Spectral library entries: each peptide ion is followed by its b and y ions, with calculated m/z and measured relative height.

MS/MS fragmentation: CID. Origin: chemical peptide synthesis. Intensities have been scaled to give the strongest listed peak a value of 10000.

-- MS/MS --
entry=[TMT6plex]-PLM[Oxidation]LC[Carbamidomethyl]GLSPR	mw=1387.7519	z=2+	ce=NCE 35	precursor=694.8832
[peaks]
* 272.17, 4285 <y2>
* 327.22, 357 <b1>
* 345.17, 357 <y6²⁺>
* 359.20, 3928 <y3>
* 401.72, 179 <y7²⁺>
* 440.31, 9463 <b2>
* 472.29, 893 <y4>
* 529.31, 5537 <y5>
* 587.34, 5000 <b3>
* 689.34, 1428 <y6>
* 700.43, 1071 <b4>
* 802.42, 8213 <y7>
* 860.46, 3572 <b5>
* 917.48, 3928 <b6>
* 949.46, 4644 <y8>
* 1030.56, 7856 <b7>
* 1062.54, 1608 <y9>
* 1117.59, 10000 <b8>
* 1214.65, 1786 <b9>

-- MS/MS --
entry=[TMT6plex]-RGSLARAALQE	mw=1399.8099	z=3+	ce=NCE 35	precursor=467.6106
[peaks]
* 148.06, 769 <y1>
* 265.67, 257 <b3²⁺>
* 276.12, 257 <y2>
* 322.21, 257 <b4²⁺>
* 344.19, 257 <y6²⁺>
* 436.25, 1282 <y8²⁺>
* 506.81, 1282 <b8²⁺>
* 508.28, 257 <y10²⁺>
* 563.36, 6925 <b9²⁺>
* 627.39, 10000 <b10²⁺>
* 758.42, 257 <y7>

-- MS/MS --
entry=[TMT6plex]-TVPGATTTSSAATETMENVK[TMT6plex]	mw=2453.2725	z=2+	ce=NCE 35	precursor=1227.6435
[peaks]
* 376.28, 3999 <y1>
* 430.29, 10000 <b2>
* 475.34, 2200 <y2>
* 527.34, 100 <b3>
* 584.36, 1400 <b4>
* 589.39, 4099 <y3>
* 655.40, 3401 <b5>
* 661.84, 100 <y10²⁺>
* 718.43, 3401 <y4>
* 756.45, 2600 <b6>
* 849.47, 2700 <y5>
* 857.49, 1500 <b7>
* 950.52, 9902 <y6>
* 958.54, 3000 <b8>
* 964.48, 900 <y17²⁺>
* 1013.00, 9702 <y18²⁺>
* 1045.57, 2700 <b9>
* 1062.54, 2300 <y19²⁺>
* 1079.56, 3799 <y7>
* 1132.60, 2100 <b10>
* 1180.61, 7202 <y8>
* 1203.64, 4800 <b11>
* 1251.65, 7002 <y9>
* 1274.68, 3101 <b12>
* 1322.68, 3501 <y10>
* 1375.73, 2200 <b13>
* 1409.71, 5000 <y11>
* 1496.75, 4700 <y12>
* 1504.77, 4199 <b14>
* 1597.79, 3501 <y13>
* 1605.82, 600 <b15>
* 1698.84, 2700 <y14>
* 1736.86, 700 <b16>
* 1799.89, 3000 <y15>
* 1865.90, 2600 <b17>
* 1870.93, 1100 <y16>
* 1979.94, 1200 <b18>

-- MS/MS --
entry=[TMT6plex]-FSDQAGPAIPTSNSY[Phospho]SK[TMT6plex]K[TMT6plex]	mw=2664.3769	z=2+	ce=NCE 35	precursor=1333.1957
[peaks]
* 376.28, 1000 <y1>
* 377.24, 300 <b1>
* 464.27, 200 <b2>
* 579.30, 2000 <b3>
* 707.36, 600 <b4>
* 733.53, 400 <y2>
* 775.41, 800 <y9²⁺>
* 778.39, 1000 <b5>
* 820.57, 800 <y3>
* 831.95, 600 <y10²⁺>
* 835.41, 1100 <b6>
* 867.47, 100 <y11²⁺>
* 915.99, 300 <y12²⁺>
* 932.47, 100 <b7>
* 944.50, 500 <y13²⁺>
* 980.02, 400 <y14²⁺>
* 1003.50, 2600 <b8>
* 1044.05, 600 <y15²⁺>
* 1063.60, 500 <y4>
* 1101.56, 400 <y16²⁺>
* 1116.59, 6001 <b9>
* 1145.08, 500 <y17²⁺>
* 1145.56, 600 <b17²⁺>
* 1150.63, 500 <y5>
* 1213.64, 400 <b10>
* 1264.67, 400 <y6>
* 1314.69, 10000 <b11>
* 1351.70, 200 <y7>
* 1401.72, 300 <b12>
* 1452.75, 800 <y8>
* 1515.76, 300 <b13>
* 1549.80, 4800 <y9>
* 1602.80, 100 <b14>
* 1662.89, 700 <y10>
* 1733.92, 300 <y11>
* 1830.98, 500 <y12>
* 1888.00, 400 <y13>
* 1959.04, 300 <y14>

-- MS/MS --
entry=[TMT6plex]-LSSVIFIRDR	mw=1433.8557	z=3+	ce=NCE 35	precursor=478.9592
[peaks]
* 175.12, 2000 <y1>
* 280.17, 100 <y4²⁺>
* 290.15, 200 <y2>
* 343.25, 200 <b1>
* 353.70, 400 <y5²⁺>
* 410.25, 400 <y6²⁺>
* 430.29, 200 <b2>
* 446.25, 300 <y3>
* 459.78, 200 <y7²⁺>
* 517.32, 800 <b3>
* 546.81, 400 <y9²⁺>
* 559.33, 200 <y4>
* 573.37, 800 <b8²⁺>
* 616.39, 1801 <b4>
* 630.88, 10000 <b9²⁺>
* 706.40, 200 <y5>
* 729.47, 900 <b5>
* 876.54, 200 <b6>
* 918.55, 100 <y7>

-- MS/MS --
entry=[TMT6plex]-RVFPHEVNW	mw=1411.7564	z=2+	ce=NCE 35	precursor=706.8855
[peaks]
* 319.14, 308 <y2>
* 386.27, 615 <b1>
* 418.21, 154 <y3>
* 433.76, 3076 <b5²⁺>
* 485.34, 615 <b2>
* 498.28, 10000 <b6²⁺>
* 547.82, 4614 <b7²⁺>
* 604.84, 9692 <b8²⁺>
* 632.41, 3691 <b3>
* 684.31, 3691 <y5>
* 729.46, 308 <b4>
* 781.36, 2153 <y6>
* 866.52, 1384 <b5>
* 928.43, 461 <y7>
* 995.56, 1230 <b6>
* 1027.50, 154 <y8>
* 1094.63, 1230 <b7>

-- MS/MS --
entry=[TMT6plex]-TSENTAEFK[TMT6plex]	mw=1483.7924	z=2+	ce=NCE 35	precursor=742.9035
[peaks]
* 331.22, 1400 <b1>
* 376.28, 5801 <y1>
* 418.25, 1100 <b2>
* 469.76, 100 <y6²⁺>
* 523.34, 10000 <y2>
* 547.29, 4299 <b3>
* 652.39, 3601 <y3>
* 661.34, 2700 <b4>
* 723.42, 3401 <y4>
* 762.38, 2600 <b5>
* 824.47, 3101 <y5>
* 833.42, 3101 <b6>
* 938.51, 6201 <y6>
* 962.46, 9902 <b7>
* 1067.56, 1600 <y7>
* 1109.53, 3301 <b8>
* 1154.59, 4800 <y8>

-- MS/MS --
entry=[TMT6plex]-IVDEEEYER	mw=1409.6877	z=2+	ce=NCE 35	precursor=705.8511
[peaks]
* 304.16, 100 <y2>
* 343.25, 2200 <b1>
* 442.32, 1300 <b2>
* 467.22, 3101 <y3>
* 557.35, 10000 <b3>
* 596.27, 2800 <y4>
* 686.39, 2200 <b4>
* 725.31, 2100 <y5>
* 815.43, 3401 <b5>
* 854.35, 8198 <y6>
* 944.48, 5098 <b6>
* 969.38, 1700 <y7>
* 1068.45, 3701 <y8>
* 1107.54, 1400 <b7>
* 1236.58, 2800 <b8>

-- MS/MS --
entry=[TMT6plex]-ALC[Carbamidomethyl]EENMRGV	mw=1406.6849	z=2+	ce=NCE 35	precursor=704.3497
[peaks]
* 301.21, 6099 <b1>
* 331.21, 500 <y3>
* 414.29, 3401 <b2>
* 462.25, 900 <y4>
* 497.71, 200 <y8²⁺>
* 554.25, 400 <y9²⁺>
* 574.32, 3601 <b3>
* 576.29, 5801 <y5>
* 617.30, 10000 <b8²⁺>
* 645.81, 2700 <b9²⁺>
* 832.41, 6699 <b5>
* 834.38, 1700 <y7>
* 946.45, 4900 <b6>
* 994.41, 4600 <y8>
* 1077.49, 2700 <b7>
* 1107.49, 4800 <y9>
* 1233.59, 600 <b8>

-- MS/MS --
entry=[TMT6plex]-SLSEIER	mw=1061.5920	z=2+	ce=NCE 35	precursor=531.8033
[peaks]
* 175.12, 3501 <y1>
* 304.16, 300 <y2>
* 317.20, 900 <b1>
* 417.25, 6001 <y3>
* 430.29, 1100 <b2>
* 517.32, 2000 <b3>
* 546.29, 200 <y4>
* 633.32, 1200 <y5>
* 646.36, 10000 <b4>
* 746.40, 1500 <y6>
* 759.45, 5200 <b5>
* 888.49, 9199 <b6>

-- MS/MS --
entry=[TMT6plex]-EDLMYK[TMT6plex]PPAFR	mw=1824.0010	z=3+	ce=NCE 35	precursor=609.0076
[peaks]
* 175.12, 200 <y1>
* 359.21, 600 <b1>
* 472.80, 1100 <y6²⁺>
* 474.24, 5498 <b2>
* 490.28, 400 <y4>
* 554.33, 1200 <y7²⁺>
* 587.32, 3799 <b3>
* 619.85, 8301 <b6²⁺>
* 668.37, 400 <b7²⁺>
* 676.39, 10000 <y9²⁺>
* 718.36, 800 <b4>
* 733.91, 1200 <y10²⁺>
* 752.42, 1200 <b9²⁺>
* 825.95, 4600 <b10²⁺>
* 881.43, 500 <b5>
* 944.59, 100 <y6>
* 1107.65, 100 <y7>
* 1238.69, 200 <b6>

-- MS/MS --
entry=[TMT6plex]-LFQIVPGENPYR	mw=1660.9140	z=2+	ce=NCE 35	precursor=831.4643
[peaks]
* 343.25, 2100 <b1>
* 435.24, 800 <y3>
* 490.32, 1801 <b2>
* 549.28, 4099 <y4>
* 618.38, 5298 <b3>
* 678.32, 100 <y5>
* 731.47, 10000 <b4>
* 735.34, 500 <y6>
* 927.59, 100 <b6>
* 931.46, 4099 <y8>
* 984.61, 200 <b7>
* 1044.55, 2400 <y9>
* 1113.65, 2200 <b8>
* 1172.61, 2200 <y10>
* 1227.69, 1100 <b9>
* 1319.67, 4600 <y11>
* 1487.81, 500 <b11>

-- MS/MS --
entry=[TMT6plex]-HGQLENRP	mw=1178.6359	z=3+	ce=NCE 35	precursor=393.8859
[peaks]
* 116.07, 300 <y1>
* 184.12, 1200 <b1²⁺>
* 212.63, 500 <b2²⁺>
* 258.13, 100 <y4²⁺>
* 272.17, 400 <y2>
* 276.66, 10000 <b3²⁺>
* 314.67, 1200 <y5²⁺>
* 333.20, 2400 <b4²⁺>
* 367.23, 4199 <b1>
* 378.70, 500 <y6²⁺>
* 386.21, 3701 <y3>
* 397.72, 100 <b5²⁺>
* 407.21, 100 <y7²⁺>
* 424.25, 1700 <b2>
* 454.74, 200 <b6²⁺>
* 515.26, 6299 <y4>
* 532.79, 4299 <b7²⁺>
* 552.31, 3899 <b3>
* 628.34, 4900 <y5>
* 665.39, 300 <b4>